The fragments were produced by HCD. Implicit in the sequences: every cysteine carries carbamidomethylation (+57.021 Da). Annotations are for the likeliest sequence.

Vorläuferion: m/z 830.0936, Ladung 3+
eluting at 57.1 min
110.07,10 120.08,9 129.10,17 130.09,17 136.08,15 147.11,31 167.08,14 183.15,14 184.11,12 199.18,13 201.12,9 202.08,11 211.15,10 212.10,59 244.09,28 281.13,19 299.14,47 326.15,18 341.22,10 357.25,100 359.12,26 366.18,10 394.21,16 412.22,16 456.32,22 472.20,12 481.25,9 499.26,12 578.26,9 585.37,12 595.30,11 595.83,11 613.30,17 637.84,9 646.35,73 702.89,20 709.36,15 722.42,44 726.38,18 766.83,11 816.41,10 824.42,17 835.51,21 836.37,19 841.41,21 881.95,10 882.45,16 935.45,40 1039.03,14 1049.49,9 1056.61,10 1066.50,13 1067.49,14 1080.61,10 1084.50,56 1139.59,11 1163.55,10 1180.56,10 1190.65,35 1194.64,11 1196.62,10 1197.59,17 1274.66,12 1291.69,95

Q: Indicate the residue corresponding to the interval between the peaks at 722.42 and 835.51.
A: The spacing comes out at 113.09. That corresponds to leucine or isoleucine (L/I), residue mass 113.08.

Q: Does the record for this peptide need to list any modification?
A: The answer is yes: deamidation on Q18.

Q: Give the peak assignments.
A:
mz,ion
357.25,y3
1291.69,y11
646.35,y11^2
212.10,b2
1084.50,b10
299.14,b3
722.42,y6
147.11,y1
244.09,int. DQ
359.12,int. DQD
456.32,y4
841.41,b8
835.51,y7
702.89,y12^2
281.13,b3-H2O
726.38,b7
326.15,int. PNN
1197.59,b11
129.10,y1-H2O
613.30,b6
130.09,y1-NH3
412.22,b4
394.21,b4-H2O
882.45,y15^2+i
709.36,b7-NH3
1039.03,y18^2
183.15,int. LP-CO
1274.66,y11-NH3
472.20,int. LDQD
499.26,b5
585.37,y5
184.11,a2
1194.64,y10
202.08,int. NS
881.95,y15^2
1080.61,y9
211.15,int. LP
110.07,immonium H
366.18,int. HQ[Deamidated]V
1180.56,b11-NH3
201.12,int. SL
637.84,y11-NH3^2
481.25,b5-H2O

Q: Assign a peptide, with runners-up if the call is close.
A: PNSLSNLDQDLPNNMIHQ[Deamidated]VPIK (confidence 0.99)

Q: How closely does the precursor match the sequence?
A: From the calculated m/z, 830.0882, an error of +6.5 ppm follows.